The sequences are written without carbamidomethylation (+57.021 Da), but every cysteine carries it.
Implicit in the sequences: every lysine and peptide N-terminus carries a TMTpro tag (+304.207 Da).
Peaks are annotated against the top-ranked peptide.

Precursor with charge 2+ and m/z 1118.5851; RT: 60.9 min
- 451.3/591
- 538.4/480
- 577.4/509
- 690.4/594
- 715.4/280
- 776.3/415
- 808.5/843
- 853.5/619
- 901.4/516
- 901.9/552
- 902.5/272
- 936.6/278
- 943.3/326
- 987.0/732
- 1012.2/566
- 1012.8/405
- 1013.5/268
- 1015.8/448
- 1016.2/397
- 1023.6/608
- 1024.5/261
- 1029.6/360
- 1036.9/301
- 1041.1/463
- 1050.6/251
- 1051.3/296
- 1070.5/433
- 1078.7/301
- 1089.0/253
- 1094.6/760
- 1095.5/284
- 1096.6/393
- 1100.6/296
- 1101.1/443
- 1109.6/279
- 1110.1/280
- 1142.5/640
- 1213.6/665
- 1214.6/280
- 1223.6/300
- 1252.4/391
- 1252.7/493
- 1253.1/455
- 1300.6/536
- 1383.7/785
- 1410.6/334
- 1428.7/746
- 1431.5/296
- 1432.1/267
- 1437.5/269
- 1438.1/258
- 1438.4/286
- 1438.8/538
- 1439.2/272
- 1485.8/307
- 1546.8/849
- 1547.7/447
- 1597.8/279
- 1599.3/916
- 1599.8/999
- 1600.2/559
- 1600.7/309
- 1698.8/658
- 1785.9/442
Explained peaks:
451.3	y1 +K
538.4	y2 +S
808.5	y5 +GNV
936.6	y6 +Q
1023.6	y7 +S
1094.6	y8 +A
1223.6	y9 +E
1383.7	y10 +C
1546.8	y11 +Y
577.4	b3 +GTN
690.4	b4 +I
853.5	b5 +Y
1013.5	b6 +C
1142.5	b7 +E
1213.6	b8 +A
1300.6	b9 +S
1428.7	b10 +Q
1485.8	b11 +G
1599.8	b12 +N
1698.8	b13 +V
1785.9	b14 +S
1410.6	b10-H2O
1109.6	precursor-H2O(2+)
1024.5	y7 isotope
1095.5	y8 isotope
1214.6	b8 isotope
1547.7	y11 isotope
Ranked matches:
- GTNIYCEASQGNVSK (secure)
Chemical formula: C82[13C]14H156N22[15N]4O32S
Theoretical neutral mass: 2235.1451 Da
Precursor mass error: +4.7 ppm
Matched intensity: 50%
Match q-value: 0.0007
Observed mass: 2235.156 Da

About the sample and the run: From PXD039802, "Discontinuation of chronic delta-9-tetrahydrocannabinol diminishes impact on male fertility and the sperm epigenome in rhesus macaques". The specimen is from Macaca mulatta. Adult male rhesus macaques consumed daily THC edibles with stepwise dose increases, then stopped THC; each animal served as its own control. Seminal fluid was sampled before THC, at moderate and heavy THC doses, and after discontinuation, and compared by TMT quantitative proteomics. Conditions of this sample: run type: fraction series; material: seminal fluid; mixed conditions: pre-THC, moderate THC, heavy THC and post-discontinuation samples plus pooled reference. The proteins had been digested by trypsin. Recorded on Orbitrap Fusion. Fragments were measured at unit resolution, so match them within 0.5 m/z.